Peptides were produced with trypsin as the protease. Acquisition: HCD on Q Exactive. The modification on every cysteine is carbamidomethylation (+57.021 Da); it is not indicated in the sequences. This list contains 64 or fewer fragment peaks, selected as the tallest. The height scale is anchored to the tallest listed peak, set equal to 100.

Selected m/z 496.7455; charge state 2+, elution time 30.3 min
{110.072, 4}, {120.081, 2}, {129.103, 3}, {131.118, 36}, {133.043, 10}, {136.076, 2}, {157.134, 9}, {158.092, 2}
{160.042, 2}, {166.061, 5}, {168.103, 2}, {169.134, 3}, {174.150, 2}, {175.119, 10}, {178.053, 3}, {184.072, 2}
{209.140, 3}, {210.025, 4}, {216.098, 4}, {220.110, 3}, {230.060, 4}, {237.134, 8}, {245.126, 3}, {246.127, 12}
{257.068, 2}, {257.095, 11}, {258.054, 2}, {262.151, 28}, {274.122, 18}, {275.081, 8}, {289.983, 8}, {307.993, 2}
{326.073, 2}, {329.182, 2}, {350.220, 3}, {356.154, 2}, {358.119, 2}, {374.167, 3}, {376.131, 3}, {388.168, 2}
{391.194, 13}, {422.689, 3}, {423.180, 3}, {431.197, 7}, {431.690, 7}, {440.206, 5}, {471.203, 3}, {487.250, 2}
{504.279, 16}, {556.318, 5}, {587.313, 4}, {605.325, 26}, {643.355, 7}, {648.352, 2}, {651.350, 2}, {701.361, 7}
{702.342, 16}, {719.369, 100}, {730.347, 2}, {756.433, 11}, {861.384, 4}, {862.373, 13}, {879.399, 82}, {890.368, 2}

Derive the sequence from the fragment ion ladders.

The precursor has m/z 496.7455 and charge 2+, which gives a neutral mass of 991.476 Da.

y series, read from the C-terminus, beginning at water plus a proton (19.018):
y1 175.119: +156.101 = R
y2 262.151: +87.032 = S
y3 391.194: +129.043 = E
y4 504.279: +113.085 = L/I
y5 605.325: +101.046 = T
y6 719.369: +114.044 = N
y7 879.399: +160.030 = C(+57.02)
From the end of the y ladder to the whole peptide (MH+): 113.08 = L/I

The b ladder begins at 1.007 (a proton) and is read from the N-terminus:
b2 274.122: +273.115 = a mass that would fit C(+57.02) + L/I, or S + W
b3 388.168: +114.046 = N

Assigned peptide ICNTLESR, theoretical mass 991.476 Da. The ladders do not distinguish L from I.

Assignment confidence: 99%
Fragment assignments: 175.119 (y1), 262.151 (y2), 391.194 (y3), 504.279 (y4), 605.325 (y5), 719.369 (y6), 879.399 (y7), 440.206 (y7^2), 274.122 (b2), 388.168 (b3), 158.092 (y1-NH3), 245.126 (y2-NH3), 374.167 (y3-NH3), 487.250 (y4-NH3), 587.313 (y5-H2O), 701.361 (y6-H2O), 702.342 (y6-NH3), 861.384 (y7-H2O), 862.373 (y7-NH3), 431.197 (y7-H2O^2), 431.690 (y7-NH3^2), 471.203 (b4-H2O), 246.127 (a2), 216.098 (NT internal), 275.081 (CN internal), 329.182 (NTL internal), 358.119 (CNT-H2O internal), 376.131 (CNT internal), 133.043 (immonium C(cam))
Likely also present: VHLSPVAGGR (2+), giving 237.134 (b2), 350.220 (b3), 556.318 (y6), 643.355 (y7), 756.433 (y8)